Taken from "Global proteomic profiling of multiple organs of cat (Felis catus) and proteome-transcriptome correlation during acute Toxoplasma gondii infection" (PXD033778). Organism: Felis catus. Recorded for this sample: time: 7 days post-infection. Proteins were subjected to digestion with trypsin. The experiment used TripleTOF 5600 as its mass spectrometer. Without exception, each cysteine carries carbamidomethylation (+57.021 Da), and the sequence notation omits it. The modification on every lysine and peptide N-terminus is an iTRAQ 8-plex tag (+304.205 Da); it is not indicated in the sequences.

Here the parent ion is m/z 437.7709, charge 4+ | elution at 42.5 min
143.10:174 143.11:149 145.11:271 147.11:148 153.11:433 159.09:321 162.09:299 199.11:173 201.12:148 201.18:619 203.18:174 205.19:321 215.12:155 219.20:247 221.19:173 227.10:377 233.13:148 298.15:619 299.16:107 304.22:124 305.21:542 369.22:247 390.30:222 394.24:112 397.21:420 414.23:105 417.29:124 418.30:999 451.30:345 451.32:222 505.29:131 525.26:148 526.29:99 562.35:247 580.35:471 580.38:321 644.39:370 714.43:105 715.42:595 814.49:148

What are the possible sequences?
{"LPEAVQLIEK": 0.99}

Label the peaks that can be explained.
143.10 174 n/a
143.11 149 n/a
145.11 271 n/a
147.11 148 n/a
153.11 433 n/a
159.09 321 n/a
162.09 299 n/a
199.11 173 n/a
201.12 148 n/a
201.18 619 n/a
203.18 174 n/a
205.19 321 n/a
215.12 155 n/a
219.20 247 n/a
221.19 173 n/a
227.10 377 n/a
233.13 148 n/a
298.15 619 n/a
299.16 107 n/a
304.22 124 n/a
305.21 542 whole tag
369.22 247 n/a
390.30 222 a1
394.24 112 n/a
397.21 420 n/a
414.23 105 n/a
417.29 124 n/a
418.30 999 b1
451.30 345 n/a
451.32 222 y1
505.29 131 n/a
525.26 148 n/a
526.29 99 n/a
562.35 247 y2-H2O
580.35 471 y2
580.38 321 n/a
644.39 370 b3
714.43 105 n/a
715.42 595 b4
814.49 148 b5

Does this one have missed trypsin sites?
Zero missed sites.

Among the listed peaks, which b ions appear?
b1, b3, b4 and b5.